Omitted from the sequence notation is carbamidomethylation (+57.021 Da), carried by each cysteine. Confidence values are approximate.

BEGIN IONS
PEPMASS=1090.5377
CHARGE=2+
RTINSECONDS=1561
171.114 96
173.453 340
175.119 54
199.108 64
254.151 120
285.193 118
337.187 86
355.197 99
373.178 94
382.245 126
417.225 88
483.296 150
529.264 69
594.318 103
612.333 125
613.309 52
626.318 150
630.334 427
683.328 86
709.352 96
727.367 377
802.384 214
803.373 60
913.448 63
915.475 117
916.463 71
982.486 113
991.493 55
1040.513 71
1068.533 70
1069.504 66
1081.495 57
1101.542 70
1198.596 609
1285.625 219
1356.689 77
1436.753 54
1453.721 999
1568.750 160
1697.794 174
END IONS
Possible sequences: {"TPK[Formyl]KEDPASPWLGDNVNAGR": "highly likely"}
Modified residues: formylation on K3
Chemical formula: C94H146N28O32
Error: -2.3 ppm
Precursor neutral mass: 2179.061 Da
Peak labels:
  171.114 a2
  175.119 y1
  199.108 b2
  254.151 int. PK[Formyl]
  285.193 int. K[Formyl]K
  337.187 b3-H2O
  355.197 b3
  382.245 int. PK[Formyl]K
  417.225 y4
  483.296 b4
  529.264 int. K[Formyl]KED
  594.318 b5-H2O
  612.333 b5
  613.309 y6-NH3
  626.318 int. PK[Formyl]KED
  630.334 y6
  709.352 b6-H2O
  727.367 b6
  802.384 y8
  913.448 y17²⁺
  915.475 y9
  982.486 b9
  991.493 y18²⁺
  1101.542 y10
  1198.596 y11
  1285.625 y12
  1356.689 y13
  1453.721 y14
  1568.750 y15
  1697.794 y16

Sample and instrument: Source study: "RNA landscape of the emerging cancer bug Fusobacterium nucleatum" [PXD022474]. The sample is from Fusobacterium nucleatum subsp. nucleatum ATCC 23726. Recorded for this sample: strain: ATCC 23726. Proteolytic enzyme: trypsin. Setup: Orbitrap Fusion, HCD.